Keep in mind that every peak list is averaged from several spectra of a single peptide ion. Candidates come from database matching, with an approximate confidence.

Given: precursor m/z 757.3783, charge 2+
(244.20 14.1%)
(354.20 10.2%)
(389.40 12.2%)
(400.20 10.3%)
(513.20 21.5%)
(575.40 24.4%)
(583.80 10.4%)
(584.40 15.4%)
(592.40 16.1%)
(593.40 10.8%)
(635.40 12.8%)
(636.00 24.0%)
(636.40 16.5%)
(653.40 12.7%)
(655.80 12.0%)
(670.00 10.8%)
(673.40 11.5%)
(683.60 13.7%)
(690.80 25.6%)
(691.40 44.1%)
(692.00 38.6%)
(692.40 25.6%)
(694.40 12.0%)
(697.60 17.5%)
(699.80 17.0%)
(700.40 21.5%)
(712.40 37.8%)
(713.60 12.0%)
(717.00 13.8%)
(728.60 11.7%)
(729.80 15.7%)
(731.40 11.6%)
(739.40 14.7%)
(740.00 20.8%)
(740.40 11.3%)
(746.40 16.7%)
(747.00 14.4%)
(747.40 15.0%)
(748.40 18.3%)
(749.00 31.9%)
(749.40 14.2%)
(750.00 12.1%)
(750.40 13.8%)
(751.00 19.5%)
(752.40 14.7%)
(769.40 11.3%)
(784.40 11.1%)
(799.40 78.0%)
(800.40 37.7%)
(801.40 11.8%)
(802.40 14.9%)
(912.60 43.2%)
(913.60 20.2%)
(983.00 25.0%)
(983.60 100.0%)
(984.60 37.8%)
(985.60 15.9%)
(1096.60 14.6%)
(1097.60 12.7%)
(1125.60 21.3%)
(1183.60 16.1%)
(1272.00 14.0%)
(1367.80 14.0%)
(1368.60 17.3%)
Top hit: DQSSIALSHGELEK (prob. 99%)
Order not fixed by the main ion series: D1-Q2, G10-E11, L12-E13
Fragment ions:
* 244.20 = b2+
* 389.40 = y3+
* 400.20 = b4-H2O+
* 575.40 = y5+
* 584.40 = b6-H2O+
* 592.40 = y11++
* 636.00 = y12++
* 694.40 = y6-H2O+
* 712.40 = y6+
* 713.60 = y6+ isotope
* 748.40 = precursor-H2O++
* 784.40 = b8-H2O+
* 799.40 = y7+
* 800.40 = y7+ isotope
* 802.40 = b8+
* 912.60 = y8+
* 913.60 = y8+ isotope
* 983.60 = y9+
* 984.60 = y9+ isotope
* 1096.60 = y10+
* 1097.60 = y10+ isotope
* 1125.60 = b11+
* 1183.60 = y11+
* 1367.80 = b13+

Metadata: The material is from Danio rerio. The data were collected using CID fragmentation. Fragment m/z values are accurate only to about 0.5.